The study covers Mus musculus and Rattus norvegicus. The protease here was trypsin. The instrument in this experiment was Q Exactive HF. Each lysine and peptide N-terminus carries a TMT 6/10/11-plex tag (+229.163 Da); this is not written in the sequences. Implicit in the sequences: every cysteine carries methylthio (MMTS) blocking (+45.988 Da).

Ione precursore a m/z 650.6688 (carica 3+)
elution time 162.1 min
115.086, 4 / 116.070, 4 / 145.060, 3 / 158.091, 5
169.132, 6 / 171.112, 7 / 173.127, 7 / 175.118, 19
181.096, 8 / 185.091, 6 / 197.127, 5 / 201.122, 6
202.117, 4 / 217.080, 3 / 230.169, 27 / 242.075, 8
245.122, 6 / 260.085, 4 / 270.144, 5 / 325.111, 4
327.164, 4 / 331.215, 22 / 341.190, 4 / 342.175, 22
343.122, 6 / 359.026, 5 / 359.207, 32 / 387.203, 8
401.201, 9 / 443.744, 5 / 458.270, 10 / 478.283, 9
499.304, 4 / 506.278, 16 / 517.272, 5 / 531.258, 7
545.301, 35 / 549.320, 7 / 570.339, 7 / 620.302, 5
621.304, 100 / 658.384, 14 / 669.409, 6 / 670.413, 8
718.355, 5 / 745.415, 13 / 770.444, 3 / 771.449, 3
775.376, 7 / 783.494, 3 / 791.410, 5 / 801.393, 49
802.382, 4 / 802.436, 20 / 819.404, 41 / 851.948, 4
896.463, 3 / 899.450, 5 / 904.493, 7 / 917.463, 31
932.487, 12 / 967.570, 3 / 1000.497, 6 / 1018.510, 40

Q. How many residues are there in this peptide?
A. Residues: 16.

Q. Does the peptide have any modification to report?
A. No, there is none to report.

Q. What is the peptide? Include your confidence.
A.
* EFDPTITDGSLSVPSR | confident

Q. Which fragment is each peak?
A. internal-GS (145.060), y_1-17 (158.091), internal-VP-28 (169.132), internal-SL-28 (173.127), y_1 (175.118), internal-PS (185.091), internal-VP (197.127), internal-SL (201.122), internal-TD (217.080), whole tag (230.169), internal-DGS-18 (242.075), y_2-17 (245.122), internal-DGS (260.085), a_1 (331.215), y_3-18 (341.190), y_3-17 (342.175), b_1 (359.207), y_4 (458.270), a_2 (478.283), b_2 (506.278), y_5 (545.301), b_3 (621.304), y_6 (658.384), b_4 (718.355), y_7 (745.415), a_5 (791.410), b_5-18 (801.393), y_8 (802.436), b_5 (819.404), y_9-18 (899.450), a_6 (904.493), y_9 (917.463), b_6 (932.487), y_10-18 (1000.497), y_10 (1018.510)

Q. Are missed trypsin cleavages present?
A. None were missed.